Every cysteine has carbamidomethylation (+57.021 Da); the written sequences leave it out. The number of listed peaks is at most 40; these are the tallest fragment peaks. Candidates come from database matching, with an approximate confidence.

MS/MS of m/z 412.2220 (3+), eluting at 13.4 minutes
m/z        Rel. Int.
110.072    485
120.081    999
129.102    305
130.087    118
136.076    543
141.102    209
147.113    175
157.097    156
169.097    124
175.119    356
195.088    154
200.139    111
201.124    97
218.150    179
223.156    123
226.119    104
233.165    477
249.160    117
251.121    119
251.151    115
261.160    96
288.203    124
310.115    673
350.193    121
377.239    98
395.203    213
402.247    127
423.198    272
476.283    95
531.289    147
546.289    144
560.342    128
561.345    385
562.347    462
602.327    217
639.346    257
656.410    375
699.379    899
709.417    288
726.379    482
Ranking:
- LDGHIPAENLR	0.99
Modified residues: none; Error: -2.0 ppm; Intensity explained: 35%; Bond coverage: 7 of 10; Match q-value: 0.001; Source protein: Translation initiation factor RLI1 (RLI1, Q03195); Residues: 318-328; Observed mass: 1233.644 Da; Cleavage: one end was not made by the enzyme; Stretches of unproven order: L1-H4
Peak annotations: 110.072 -> Imm-H | 175.119 -> y1 | 201.124 -> a2 | 288.203 -> y2 | 310.115 -> internal-DGH | 350.193 -> y6 2+ | 395.203 -> a4 | 402.247 -> y3 | 423.198 -> b4 | 531.289 -> y4 | 602.327 -> y5 | 699.379 -> y6

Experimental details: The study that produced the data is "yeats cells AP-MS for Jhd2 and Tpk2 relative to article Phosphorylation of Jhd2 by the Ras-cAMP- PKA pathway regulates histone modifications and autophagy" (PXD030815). Organism: Saccharomyces cerevisiae. Sample details: material: affinity-purified protein complexes from cell lysate; medium: YPD rich medium; time: grown to OD600 1.0; extract: anti-FLAG or IgG bead affinity purification, on-bead trypsin digest. Proteolysis: trypsin. Which instrument and fragmentation? Q Exactive HF and HCD.